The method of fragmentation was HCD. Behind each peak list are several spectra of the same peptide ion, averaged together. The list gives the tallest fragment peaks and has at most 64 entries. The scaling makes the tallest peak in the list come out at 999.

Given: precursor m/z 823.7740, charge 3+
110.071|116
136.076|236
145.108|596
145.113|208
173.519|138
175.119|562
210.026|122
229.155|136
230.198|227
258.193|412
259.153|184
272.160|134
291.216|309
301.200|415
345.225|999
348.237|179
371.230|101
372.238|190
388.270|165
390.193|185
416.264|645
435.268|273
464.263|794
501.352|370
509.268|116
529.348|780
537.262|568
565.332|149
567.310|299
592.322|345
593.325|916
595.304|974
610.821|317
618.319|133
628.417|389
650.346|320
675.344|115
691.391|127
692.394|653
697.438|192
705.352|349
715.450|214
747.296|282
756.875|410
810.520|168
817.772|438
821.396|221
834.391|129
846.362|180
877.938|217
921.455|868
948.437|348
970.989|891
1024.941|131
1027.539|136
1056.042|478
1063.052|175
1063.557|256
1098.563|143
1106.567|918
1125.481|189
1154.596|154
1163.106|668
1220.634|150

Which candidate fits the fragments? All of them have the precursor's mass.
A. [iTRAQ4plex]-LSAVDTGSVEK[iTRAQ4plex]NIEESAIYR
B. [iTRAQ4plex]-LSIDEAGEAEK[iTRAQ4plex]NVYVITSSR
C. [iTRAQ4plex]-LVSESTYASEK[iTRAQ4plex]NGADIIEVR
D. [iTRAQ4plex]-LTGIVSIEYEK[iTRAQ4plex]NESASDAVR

D: [iTRAQ4plex]-LTGIVSIEYEK[iTRAQ4plex]NESASDAVR. Series b and y, matched ions: 7 for A, 5 for B, 4 for C and 24 for D.

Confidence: 99%
Assignments: imm. Y (136.076), tag ion (145.108), y1 (175.119), a1 (230.198), b1 (258.193), int. TGI (272.160), y3 (345.225), int. TGIV (371.230), a3 (388.270), b3 (416.264), a4 (501.352), b4 (529.348), y10^2+ (610.821), y6 (618.319), b5 (628.417), y11^2+ (675.344), b6-H2O (697.438), y7 (705.352), b6 (715.450), y12^2+ (756.875), b7-H2O (810.520), p-H2O^3+ (817.772), y13^2+ (821.396), y8 (834.391), y14^2+ (877.938), y15^2+ (921.455), y9 (948.437), y16^2+ (970.989), y17^2+ (1027.539), y18^2+ (1056.042), b17^2+ (1063.052), b17^2+ 13C (1063.557), b18^2+ (1098.563), y19^2+ (1106.567), y10 (1220.634)